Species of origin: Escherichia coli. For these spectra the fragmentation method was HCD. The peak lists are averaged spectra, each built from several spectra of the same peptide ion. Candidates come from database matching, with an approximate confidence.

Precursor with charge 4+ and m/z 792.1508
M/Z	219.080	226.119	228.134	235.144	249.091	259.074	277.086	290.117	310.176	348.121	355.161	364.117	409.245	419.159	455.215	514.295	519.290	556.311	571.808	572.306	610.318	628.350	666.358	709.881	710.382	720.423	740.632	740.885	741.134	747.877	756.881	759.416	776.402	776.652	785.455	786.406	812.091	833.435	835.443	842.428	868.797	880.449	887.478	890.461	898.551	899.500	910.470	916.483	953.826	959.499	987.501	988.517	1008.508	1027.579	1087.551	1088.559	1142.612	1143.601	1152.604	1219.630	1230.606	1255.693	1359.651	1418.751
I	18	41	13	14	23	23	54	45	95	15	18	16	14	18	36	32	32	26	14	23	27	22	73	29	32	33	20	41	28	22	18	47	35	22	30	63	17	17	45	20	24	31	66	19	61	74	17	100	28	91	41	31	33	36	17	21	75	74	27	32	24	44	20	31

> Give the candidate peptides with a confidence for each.
#1 AAM(ox)ESGVATRPIADFDVYIDKLTEFVYK (99%)

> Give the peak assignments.
int(AM(ox)) 219.080
b3-CH4SO 226.119
int(GVA) 228.134
int(M(ox)E-CO) 249.091
int(M(ox)E-H2O) 259.074
int(M(ox)E) 277.086
b3 290.117
y2 310.176
int(AM(ox)E) 348.121
b4-CH4SO 355.161
int(M(ox)ES) 364.117
y3 409.245
b4 419.159
y8++ 514.295
y4 556.311
y9++ 571.808
y10++ 628.350
y11++ 709.881
y11++ isotope 710.382
y12++ 759.416
y6 786.406
y21+++ 835.443
y23+++ 887.478
y14++ 890.461
y7 899.500
y24+++ 916.483
y25+++ 959.499
y26+++ 1008.508
y8 1027.579
y18++ 1088.559
y9 1142.612
y9 isotope 1143.601
y10 1255.693
y11 1418.751

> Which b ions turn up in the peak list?
b3 and b4.

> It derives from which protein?
NADP-dependent malic enzyme (maeB, P76558), residues 399 to 426.